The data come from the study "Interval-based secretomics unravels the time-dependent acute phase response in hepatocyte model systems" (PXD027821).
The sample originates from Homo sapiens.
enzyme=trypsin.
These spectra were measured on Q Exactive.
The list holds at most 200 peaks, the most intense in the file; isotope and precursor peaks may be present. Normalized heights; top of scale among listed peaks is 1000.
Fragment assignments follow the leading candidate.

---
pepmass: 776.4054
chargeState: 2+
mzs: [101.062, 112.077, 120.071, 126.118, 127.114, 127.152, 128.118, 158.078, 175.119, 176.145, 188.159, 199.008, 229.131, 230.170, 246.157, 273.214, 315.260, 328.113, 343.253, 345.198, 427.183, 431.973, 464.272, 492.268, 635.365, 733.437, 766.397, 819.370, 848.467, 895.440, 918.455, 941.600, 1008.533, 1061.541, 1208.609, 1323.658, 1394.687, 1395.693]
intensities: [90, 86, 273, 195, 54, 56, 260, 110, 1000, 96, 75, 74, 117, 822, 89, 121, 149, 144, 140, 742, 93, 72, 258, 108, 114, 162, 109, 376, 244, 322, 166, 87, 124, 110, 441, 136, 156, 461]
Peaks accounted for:
y1	175.119
whole tag	230.170
b1	345.198
b5	819.370
a2	464.272
y7	848.467
reporter	126.118
y6	733.437
int PDD	328.113
y2-NH3	229.131
b2	492.268
int PDDV	427.183
y2	246.157
Best hit: [TMT6plex]-DFPDDVIQFAR (99%)
PTMs: a TMT 6/10/11-plex tag on the N-terminus
Chemical formula: C68[13C]4H107N16[15N]O21
Error: +2.0 ppm
Matched intensity: 53%
Bonds covered: 6 of 10
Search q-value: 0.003
Source protein: Semaphorin-3B (SEMA3B, Q13214)
Position in protein: 393-403
Order taken from the database: P3-D4, V6-F9